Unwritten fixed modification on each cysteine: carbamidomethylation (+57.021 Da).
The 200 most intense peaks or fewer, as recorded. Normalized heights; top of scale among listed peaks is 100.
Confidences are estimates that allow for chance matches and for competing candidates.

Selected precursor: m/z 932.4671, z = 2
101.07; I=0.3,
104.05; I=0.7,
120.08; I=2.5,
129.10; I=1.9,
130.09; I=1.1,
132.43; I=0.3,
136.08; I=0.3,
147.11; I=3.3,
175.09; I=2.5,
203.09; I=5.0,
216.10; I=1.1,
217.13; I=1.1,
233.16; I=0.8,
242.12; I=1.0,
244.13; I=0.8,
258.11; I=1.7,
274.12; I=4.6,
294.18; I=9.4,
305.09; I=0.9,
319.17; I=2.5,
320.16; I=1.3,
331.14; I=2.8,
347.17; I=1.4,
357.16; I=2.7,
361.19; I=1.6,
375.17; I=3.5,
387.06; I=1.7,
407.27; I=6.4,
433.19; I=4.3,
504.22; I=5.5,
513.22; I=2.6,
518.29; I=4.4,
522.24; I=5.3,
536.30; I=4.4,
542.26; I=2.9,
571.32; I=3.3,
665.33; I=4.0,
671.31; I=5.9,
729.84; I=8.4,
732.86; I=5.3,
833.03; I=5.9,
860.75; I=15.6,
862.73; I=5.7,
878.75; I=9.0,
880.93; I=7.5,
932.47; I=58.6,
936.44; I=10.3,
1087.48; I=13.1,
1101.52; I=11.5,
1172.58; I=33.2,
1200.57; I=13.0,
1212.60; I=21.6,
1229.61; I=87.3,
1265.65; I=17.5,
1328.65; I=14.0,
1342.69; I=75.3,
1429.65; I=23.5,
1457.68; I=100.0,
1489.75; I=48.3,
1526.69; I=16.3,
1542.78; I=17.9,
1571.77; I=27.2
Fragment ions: none
Candidate peptides: no reliable match
Precursor neutral mass: 1862.920 Da

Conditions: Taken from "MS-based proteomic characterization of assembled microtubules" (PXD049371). Sample species: Bos taurus. Recorded for this sample: material: purified brain tubulin; treatment: none (purified tubulin). Digestion: trypsin. Spectrometer: Q Exactive HF.